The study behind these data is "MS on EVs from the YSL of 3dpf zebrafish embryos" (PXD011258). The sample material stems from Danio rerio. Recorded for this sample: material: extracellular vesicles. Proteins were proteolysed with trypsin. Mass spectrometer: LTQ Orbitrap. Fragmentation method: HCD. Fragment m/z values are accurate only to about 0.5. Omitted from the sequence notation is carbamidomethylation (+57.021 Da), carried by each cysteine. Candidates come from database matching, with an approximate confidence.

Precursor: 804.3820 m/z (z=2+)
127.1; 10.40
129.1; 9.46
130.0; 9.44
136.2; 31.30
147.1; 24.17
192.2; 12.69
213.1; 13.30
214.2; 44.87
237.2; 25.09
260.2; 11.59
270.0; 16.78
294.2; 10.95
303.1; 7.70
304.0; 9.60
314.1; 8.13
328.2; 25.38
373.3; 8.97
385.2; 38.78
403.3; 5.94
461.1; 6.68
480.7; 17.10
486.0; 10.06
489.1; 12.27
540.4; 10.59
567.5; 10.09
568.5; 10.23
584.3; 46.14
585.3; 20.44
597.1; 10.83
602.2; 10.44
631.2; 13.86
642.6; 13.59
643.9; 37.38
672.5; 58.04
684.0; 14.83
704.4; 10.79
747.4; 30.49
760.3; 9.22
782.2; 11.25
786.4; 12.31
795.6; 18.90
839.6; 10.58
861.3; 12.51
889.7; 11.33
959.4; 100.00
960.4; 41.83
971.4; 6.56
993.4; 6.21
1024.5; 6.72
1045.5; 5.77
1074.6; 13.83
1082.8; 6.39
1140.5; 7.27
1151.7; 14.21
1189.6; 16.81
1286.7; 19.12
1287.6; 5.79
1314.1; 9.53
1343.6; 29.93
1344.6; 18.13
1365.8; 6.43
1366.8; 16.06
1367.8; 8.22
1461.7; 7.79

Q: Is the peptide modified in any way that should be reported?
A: None to report.

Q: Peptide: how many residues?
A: Peptide length = 14 residues.

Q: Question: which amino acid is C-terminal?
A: Lysine (K)

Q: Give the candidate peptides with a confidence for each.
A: YTGPDDPDYPNLIK
Assignment confidence: 0.99
Alternative assignments: none in contention

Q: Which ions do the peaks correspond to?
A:
129.1,y_1-H2O
147.1,y_1
237.2,a_2
260.2,y_2
294.2,a_3
304.0,b_3-H2O
373.3,y_3
584.3,y_5
585.3,y_5 isotope
631.2,b_6-H2O
643.9,y_11^2
672.5,y_12^2
747.4,y_6
795.6,prec-H2O^2
861.3,b_8
959.4,y_8
960.4,y_8 isotope
1024.5,b_9
1074.6,y_9
1189.6,y_10
1286.7,y_11
1287.6,y_11 isotope
1343.6,y_12
1344.6,y_12 isotope
1461.7,b_13

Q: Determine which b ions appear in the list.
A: b8, b9 and b13.

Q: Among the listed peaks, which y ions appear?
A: y1, y2, y3, y5, y6, y8, y9, y10, y11 and y12.

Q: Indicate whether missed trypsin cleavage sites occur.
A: Missed cleavages: none.

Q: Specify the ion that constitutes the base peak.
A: The annotation at m/z 959.4 is y_8, which stands for the last 8 residues (PDYPNLIK), charge 1+.